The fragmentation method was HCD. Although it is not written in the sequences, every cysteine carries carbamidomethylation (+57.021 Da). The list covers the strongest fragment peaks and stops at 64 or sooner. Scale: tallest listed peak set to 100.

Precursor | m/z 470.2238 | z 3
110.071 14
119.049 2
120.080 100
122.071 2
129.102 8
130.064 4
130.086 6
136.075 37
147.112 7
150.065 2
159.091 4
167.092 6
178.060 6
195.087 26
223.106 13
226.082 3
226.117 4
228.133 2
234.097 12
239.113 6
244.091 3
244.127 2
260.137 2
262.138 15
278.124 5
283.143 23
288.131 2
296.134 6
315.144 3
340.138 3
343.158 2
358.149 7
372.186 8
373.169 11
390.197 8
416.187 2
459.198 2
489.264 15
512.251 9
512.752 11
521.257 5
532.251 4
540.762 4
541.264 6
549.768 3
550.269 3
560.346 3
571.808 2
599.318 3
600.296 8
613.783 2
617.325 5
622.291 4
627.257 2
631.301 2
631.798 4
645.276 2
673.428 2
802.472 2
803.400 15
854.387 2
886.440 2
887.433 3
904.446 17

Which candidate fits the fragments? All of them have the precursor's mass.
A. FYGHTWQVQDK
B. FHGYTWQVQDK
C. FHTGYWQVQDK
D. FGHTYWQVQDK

A fits best.

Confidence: 99%
Fragment ions: 120.080 = imm(F), 136.075 = imm(Y), 195.087 = int. GH, 283.143 = a2, 904.446 = y7, 803.400 = y6, 489.264 = y4, 262.138 = y2, 110.071 = imm(H), 512.752 = y8-H2O^2 13C, 373.169 = y3-NH3, 512.251 = y8-H2O^2, 129.102 = y1-H2O, 600.296 = y5-NH3, 372.186 = y3-H2O, 390.197 = y3, 147.112 = y1, 358.149 = int. YGH, 167.092 = int. GH-CO, 296.134 = int. GHT, 130.086 = y1-NH3, 239.113 = int. HT, 278.124 = int. GHT-H2O, 617.325 = y5, 521.257 = y8^2, 622.291 = y10-H2O^2, 540.762 = y9-H2O^2, 159.091 = imm(W), 631.798 = y10^2 13C, 599.318 = y5-H2O, 244.091 = int. QD, 550.269 = y9^2 13C, 315.144 = int. WQ, 549.768 = y9^2, 886.440 = y7-H2O, 228.133 = int. QV, 459.198 = int. YGHT, 631.301 = y10^2, 244.127 = y2-H2O, 260.137 = int. TW-CO, 288.131 = int. TW, 343.158 = int. VQD